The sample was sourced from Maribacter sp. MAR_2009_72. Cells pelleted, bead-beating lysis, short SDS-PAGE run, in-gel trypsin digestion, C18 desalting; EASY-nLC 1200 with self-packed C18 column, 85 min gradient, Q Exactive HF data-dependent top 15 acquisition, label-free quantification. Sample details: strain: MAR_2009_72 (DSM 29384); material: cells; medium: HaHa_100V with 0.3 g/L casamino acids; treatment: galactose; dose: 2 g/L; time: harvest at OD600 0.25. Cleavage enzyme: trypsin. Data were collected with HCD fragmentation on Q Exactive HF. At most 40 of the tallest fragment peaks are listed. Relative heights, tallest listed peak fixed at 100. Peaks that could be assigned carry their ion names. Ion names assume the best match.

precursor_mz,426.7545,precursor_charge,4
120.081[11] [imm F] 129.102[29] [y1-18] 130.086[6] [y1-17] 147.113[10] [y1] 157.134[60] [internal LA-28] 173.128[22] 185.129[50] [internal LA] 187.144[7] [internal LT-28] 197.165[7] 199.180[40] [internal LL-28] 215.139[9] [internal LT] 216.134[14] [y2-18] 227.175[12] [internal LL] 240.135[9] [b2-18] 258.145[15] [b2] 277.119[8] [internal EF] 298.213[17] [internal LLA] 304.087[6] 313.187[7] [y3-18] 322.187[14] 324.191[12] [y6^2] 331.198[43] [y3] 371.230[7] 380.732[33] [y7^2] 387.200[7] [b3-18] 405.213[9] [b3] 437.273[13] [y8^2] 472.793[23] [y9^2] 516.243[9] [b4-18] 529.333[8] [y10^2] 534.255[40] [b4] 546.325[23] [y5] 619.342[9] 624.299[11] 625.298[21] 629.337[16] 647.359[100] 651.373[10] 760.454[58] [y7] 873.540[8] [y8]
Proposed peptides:
- KEFELLALLTSKPSK: 99%
PTMs: none; Monoisotopic mass: 1702.9869 Da; Precursor mass error: +1.2 ppm; Bond coverage: 11 of 14; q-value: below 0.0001; Source protein: Phosphate regulon transcriptional regulatory protein PhoB (SAMN05192540_0768, A0A1H4K5N7); Precursor neutral mass: 1702.989 Da